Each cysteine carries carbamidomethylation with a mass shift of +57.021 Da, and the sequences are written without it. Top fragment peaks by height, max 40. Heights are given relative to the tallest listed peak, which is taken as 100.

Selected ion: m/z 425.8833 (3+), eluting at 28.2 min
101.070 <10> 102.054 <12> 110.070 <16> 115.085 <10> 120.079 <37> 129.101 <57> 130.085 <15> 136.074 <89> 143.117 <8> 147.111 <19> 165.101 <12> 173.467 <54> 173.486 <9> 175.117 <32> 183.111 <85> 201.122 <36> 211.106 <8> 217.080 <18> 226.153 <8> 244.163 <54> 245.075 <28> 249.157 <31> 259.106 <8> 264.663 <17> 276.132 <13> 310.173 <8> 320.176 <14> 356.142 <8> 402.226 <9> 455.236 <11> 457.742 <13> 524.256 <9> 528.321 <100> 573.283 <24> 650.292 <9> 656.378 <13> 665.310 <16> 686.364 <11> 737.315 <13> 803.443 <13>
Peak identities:
- y1, 175.117
- y4, 528.321
- y4++, 264.663
- y5, 656.378
- y6, 803.443
- y6++, 402.226
- y8++, 524.256
- y5-NH3++, 320.176
- y7-H2O++, 457.742
- b2-H2O, 211.106
- a1, 102.054
- a2, 201.122
- imm Q, 101.070
- imm F, 120.079
What it could be:
1) EVDEFQPQKR (0.99)
Formula: C55H86N16O19; Calculated monoisotopic mass: 1274.6255 Da; Cleavages seen: 5 of 9; Neutral mass: 1274.628 Da; Order taken from the database: E1-V2, D3-E4, P7-K9

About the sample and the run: The sample analysed here came from Labeo rohita. Sample details: material: intestine tissue; treatment: vehicle (PBS injection); time: 48 hours post infection. The protease used was trypsin. Recorded with HCD fragmentation (instrument: Orbitrap Fusion).